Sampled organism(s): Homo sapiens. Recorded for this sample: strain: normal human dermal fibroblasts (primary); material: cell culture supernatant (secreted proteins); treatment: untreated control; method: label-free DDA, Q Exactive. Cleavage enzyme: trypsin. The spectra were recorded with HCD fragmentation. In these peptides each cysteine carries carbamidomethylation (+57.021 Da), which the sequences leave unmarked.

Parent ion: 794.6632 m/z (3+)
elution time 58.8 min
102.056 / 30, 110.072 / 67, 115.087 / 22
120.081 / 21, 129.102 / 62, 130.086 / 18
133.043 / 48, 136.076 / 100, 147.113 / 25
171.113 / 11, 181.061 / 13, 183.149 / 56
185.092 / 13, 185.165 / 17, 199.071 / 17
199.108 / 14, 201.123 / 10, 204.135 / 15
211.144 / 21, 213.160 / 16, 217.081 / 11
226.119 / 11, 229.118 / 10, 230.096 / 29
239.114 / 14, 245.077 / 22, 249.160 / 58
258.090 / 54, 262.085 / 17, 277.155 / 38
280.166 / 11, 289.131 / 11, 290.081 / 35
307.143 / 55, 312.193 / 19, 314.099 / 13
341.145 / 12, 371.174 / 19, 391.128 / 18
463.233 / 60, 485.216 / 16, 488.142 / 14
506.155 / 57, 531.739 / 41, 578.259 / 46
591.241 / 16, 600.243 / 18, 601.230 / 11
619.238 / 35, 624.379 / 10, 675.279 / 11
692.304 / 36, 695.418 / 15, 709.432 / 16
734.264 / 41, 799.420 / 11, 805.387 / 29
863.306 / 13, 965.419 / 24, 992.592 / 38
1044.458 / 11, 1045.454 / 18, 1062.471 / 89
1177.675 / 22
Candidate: CETDIDECSPLPCLNN(deam)GVCK
P(correct): 99%
Mods: deamidation on N16
Backbone bonds with an ion: 14 of 19
Organism: Homo sapiens
Precursor neutral mass: 2380.968 Da
Ions assigned: 147.113 (y1); 307.143 (y2); 463.233 (y4); 578.259 (y5); 692.304 (y6); 805.387 (y7); 965.419 (y8); 1062.471 (y9); 531.739 (y9++); 290.081 (b2); 391.128 (b3); 506.155 (b4); 619.238 (b5); 734.264 (b6); 863.306 (b7); 129.102 (y1-H2O); 130.086 (y1-NH3); 289.131 (y2-H2O); 675.279 (y6-NH3); 488.142 (b4-H2O); 601.230 (b5-H2O); 133.043 (a1); 262.085 (a2); 591.241 (a5); 183.149 (int. PL-CO); 185.092 (int. SP); 199.071 (int. TD-H2O); 201.123 (int. DI-CO); 211.144 (int. PL); 217.081 (int. TD); 229.118 (int. DI); 230.096 (int. PC-CO); 245.077 (int. DE); 258.090 (int. PC); 371.174 (int. LPC); 485.216 (int. PCLN); 600.243 (int. PCLNN(deam)); 102.056 (E immonium)